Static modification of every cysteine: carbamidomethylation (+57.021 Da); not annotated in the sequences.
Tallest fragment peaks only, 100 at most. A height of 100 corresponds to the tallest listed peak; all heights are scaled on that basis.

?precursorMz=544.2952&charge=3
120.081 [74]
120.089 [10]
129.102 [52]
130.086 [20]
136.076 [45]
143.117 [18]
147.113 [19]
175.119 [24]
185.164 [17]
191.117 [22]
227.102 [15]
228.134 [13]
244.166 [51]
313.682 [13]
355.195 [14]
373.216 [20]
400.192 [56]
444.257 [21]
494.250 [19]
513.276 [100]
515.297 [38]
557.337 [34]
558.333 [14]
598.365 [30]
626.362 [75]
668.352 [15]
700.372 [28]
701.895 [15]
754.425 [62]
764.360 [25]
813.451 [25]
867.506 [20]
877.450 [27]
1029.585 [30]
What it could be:
1. RNEILQLMM[+15.9949]IEPK, probability 0.55
2. RNEILQLM[+15.9949]MIEPK, probability 0.45
The fragments leave the site open.
From protein: YurY (BATR1942_14270, A0ABN3ZCF9); Position in protein: 155-167; Species: Bacillus atrophaeus
Peak annotations (top candidate):
m/z 129.102: y1-H2O
m/z 130.086: y1-NH3
m/z 147.113: y1
m/z 227.102: int(EP)
m/z 244.166: y2
m/z 313.682: b5++
m/z 355.195: y3-H2O
m/z 400.192: b3
m/z 494.250: y8-H2O++
m/z 513.276: b4
m/z 598.365: a5
m/z 626.362: b5
m/z 700.372: y6-CH4SO
m/z 754.425: b6
m/z 764.360: y6
m/z 813.451: y7-CH4SO
m/z 867.506: b7
m/z 877.450: y7

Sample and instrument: Sampled organism(s): Bacillus atrophaeus ATCC 9372. Conditions of this sample: strain: ATCC 9372; material: spores; extract: SDS-PAGE single band, trypsin digest. The digesting enzyme was trypsin. The instrument in this experiment was Q Exactive HF.